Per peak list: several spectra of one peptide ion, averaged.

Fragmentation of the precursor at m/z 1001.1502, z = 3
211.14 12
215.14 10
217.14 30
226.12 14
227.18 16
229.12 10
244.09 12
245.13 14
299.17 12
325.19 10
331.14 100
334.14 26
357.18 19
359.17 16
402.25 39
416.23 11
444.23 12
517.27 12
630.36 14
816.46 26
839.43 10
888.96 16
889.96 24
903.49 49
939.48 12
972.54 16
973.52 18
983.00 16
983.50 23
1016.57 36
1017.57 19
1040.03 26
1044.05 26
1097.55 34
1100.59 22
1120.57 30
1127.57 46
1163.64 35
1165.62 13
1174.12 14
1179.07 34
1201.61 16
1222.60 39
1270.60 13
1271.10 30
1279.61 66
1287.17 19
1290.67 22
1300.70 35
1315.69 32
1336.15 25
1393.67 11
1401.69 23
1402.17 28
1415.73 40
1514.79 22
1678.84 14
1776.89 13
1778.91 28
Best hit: AQMINSYDNSVTYVDHFISSVIDQVR
Confidence: 99%
PTMs: none
Intensity explained: 66%
Backbone bonds with an ion: 20 of 25
Order not shown by the fragments: A1-M3, S20-V21, Q24-R26
Matched peaks:
- b3, 331.14
- y22 2+, 1279.61
- y8, 903.49
- y12, 1415.73
- y21 2+, 1222.60
- y3, 402.25
- y9, 1016.57
- y11, 1300.70
- y10, 1163.64
- y19 2+, 1097.55
- y20 2+, 1179.07
- internal MI-CO, 217.14
- y22-NH3 2+, 1271.10
- y15, 1778.91
- y7, 816.46
- y18 2+, 1040.03
- y23 2+, 1336.15
- y15 2+, 889.96
- y17 2+ iso1, 983.50
- y13, 1514.79
- y9 iso1, 1017.57
- internal IDQ, 357.18
- internal MIN, 359.17
- y17 2+, 983.00
- y5, 630.36
- internal MI, 245.13
- y22-H2O 2+, 1270.60
- internal DQ, 244.09
- b4, 444.23
- y4, 517.27
- y16 2+, 939.48
- a4, 416.23
- y14 2+, 839.43
- internal ID, 229.12

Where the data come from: The sample comes from Escherichia coli. The fragments were produced by HCD.